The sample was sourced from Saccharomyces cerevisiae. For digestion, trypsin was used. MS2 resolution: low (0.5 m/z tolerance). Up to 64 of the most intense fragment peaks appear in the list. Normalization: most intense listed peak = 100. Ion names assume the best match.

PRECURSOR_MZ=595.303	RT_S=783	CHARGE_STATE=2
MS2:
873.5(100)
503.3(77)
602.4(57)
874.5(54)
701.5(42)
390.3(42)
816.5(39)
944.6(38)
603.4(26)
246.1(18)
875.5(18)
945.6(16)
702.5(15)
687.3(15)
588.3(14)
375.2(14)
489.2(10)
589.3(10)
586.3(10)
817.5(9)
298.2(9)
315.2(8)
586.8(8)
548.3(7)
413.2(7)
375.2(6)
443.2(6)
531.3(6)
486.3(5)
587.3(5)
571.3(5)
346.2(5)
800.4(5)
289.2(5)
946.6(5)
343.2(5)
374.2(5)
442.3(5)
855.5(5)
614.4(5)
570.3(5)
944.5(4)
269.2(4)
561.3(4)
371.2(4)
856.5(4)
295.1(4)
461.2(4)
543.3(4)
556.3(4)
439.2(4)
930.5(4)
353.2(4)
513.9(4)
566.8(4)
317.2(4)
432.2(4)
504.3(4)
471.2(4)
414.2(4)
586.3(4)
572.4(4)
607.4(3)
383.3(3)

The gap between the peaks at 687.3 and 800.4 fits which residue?
gap=113.1; residue=leucine or isoleucine (L/I); residue mass=113.1

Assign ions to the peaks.
390.3 → y3+ +SQR
503.3 → y4+ +L
602.4 → y5+ +V
701.5 → y6+ +V
816.5 → y7+ +D
873.5 → y8+ +G
944.6 → y9+ +A
566.8 → y11++ +GM
246.1 → b3+ +GGM
317.2 → b4+ +A
374.2 → b5+ +G
489.2 → b6+ +D
588.3 → b7+ +V
687.3 → b8+ +V
800.4 → b9+ +L
486.3 → y4-NH3+
855.5 → y8-H2O+
471.2 → b6-H2O+
570.3 → b7-H2O+
289.2 → a4+
346.2 → a5+
461.2 → a6+
586.3 → precursor-H2O++
504.3 → y4+ 13C
603.4 → y5+ 13C
702.5 → y6+ 13C
817.5 → y7+ 13C
874.5 → y8+ 13C
945.6 → y9+ 13C

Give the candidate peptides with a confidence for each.
GGMAGDVVLSQR (prob. 0.99)